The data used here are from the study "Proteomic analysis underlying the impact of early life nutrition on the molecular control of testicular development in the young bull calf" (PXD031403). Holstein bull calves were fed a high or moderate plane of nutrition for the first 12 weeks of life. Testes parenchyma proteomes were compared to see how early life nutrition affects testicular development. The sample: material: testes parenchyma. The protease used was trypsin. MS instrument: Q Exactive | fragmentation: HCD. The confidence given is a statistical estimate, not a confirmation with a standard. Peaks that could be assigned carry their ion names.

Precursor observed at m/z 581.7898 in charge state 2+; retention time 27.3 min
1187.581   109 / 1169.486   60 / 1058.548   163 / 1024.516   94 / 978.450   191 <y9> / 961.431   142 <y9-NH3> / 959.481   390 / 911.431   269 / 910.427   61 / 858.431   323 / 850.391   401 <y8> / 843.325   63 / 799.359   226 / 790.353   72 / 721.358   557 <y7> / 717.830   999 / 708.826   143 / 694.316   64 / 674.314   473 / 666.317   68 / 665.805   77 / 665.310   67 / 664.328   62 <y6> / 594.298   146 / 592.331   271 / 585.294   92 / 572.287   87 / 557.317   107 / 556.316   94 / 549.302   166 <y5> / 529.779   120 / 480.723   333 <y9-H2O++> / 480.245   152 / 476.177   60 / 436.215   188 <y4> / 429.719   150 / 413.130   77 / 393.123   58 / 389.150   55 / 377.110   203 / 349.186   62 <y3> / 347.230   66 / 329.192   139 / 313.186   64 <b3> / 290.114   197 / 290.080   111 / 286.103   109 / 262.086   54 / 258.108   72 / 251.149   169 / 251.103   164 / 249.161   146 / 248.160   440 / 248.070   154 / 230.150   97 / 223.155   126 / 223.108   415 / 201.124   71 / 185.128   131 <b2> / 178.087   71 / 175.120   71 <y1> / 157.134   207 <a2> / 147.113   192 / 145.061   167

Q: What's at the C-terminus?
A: Arginine, i.e. R.

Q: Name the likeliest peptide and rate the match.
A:
* ALQEGDLSSSR (prob. 99%)
Likely also present: GSYSC[Carbamidomethyl]EVTHEGSTVTK (3+, m/z 581.26): b2 145.06, y1 147.11, y2 248.16, y3 347.23, y6 592.33, y8 858.43, y9 959.48, y10 1058.55